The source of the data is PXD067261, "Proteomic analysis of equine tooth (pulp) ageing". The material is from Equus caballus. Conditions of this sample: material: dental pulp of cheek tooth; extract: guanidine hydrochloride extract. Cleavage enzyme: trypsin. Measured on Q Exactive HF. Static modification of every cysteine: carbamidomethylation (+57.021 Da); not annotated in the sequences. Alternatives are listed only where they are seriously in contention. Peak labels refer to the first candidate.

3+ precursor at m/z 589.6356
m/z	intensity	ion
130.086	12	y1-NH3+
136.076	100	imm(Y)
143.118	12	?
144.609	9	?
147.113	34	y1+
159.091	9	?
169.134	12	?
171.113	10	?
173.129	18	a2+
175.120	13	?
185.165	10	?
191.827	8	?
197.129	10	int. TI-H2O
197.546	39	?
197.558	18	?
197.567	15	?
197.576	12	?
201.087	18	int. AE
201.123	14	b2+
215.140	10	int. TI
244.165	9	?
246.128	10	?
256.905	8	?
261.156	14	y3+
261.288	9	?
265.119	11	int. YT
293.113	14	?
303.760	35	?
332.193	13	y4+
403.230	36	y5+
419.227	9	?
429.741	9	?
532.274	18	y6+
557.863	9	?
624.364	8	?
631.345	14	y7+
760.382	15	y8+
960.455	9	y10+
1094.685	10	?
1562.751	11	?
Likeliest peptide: LSGTIYTAAEEVEAAGGK
Conf.: secure
Formula: C76H123N19O29
Theoretical neutral mass: 1765.8734 Da
Precursor error: +6.5 ppm
Matched intensity: 53%
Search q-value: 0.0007
Species: Equus caballus
Measured neutral mass: 1765.885 Da